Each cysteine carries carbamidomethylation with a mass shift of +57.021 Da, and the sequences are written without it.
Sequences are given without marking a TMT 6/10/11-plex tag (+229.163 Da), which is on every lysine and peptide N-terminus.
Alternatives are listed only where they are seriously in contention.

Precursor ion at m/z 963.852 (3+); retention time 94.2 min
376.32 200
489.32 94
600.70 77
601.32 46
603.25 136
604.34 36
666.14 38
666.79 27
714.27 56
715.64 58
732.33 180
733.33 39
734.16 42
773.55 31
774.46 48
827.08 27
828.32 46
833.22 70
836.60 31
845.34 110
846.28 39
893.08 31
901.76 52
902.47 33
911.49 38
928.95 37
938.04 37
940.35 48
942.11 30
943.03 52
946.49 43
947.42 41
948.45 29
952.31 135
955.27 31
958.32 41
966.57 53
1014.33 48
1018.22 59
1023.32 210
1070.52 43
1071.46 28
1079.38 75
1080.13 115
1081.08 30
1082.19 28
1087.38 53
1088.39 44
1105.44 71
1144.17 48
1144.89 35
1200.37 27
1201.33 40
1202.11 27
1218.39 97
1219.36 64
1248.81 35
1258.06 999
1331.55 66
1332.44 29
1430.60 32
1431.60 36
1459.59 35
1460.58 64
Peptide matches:
* CTNEVNASILQSQQEIIENLK [0.99]
PTMs: only the fixed ones; Elemental formula: C117[13C]8H211N31[15N]2O42S; Theoretical neutral mass: 2888.5319 Da; Intensity explained: 61%; Cleavages seen: 13 of 20; Species: Mus musculus; Residues whose order the peaks leave open: C1-E4, N6-A7, S12-Q14, E15-I16
Fragment annotation:
1258.06: b20^2
1023.32: b16^2
376.32: y1
732.33: y4
603.25: y3
845.34: y5
1218.39: b9
489.32: y2
1079.38: b17^2
1105.44: b8
833.22: b5
1331.55: b10
1219.36: b9 13C
1018.22: b7
714.27: y4-H2O
901.76: b14^2
734.16: b4
846.28: y5 13C
733.33: y4 13C
604.34: y3 13C
1459.59: b11
1430.60: y10
1332.44: b10 13C

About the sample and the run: Organism(s): Mus musculus. The protease used was trypsin. The experiment used CID for fragmentation. Expect fragment mass errors of up to 0.5 m/z.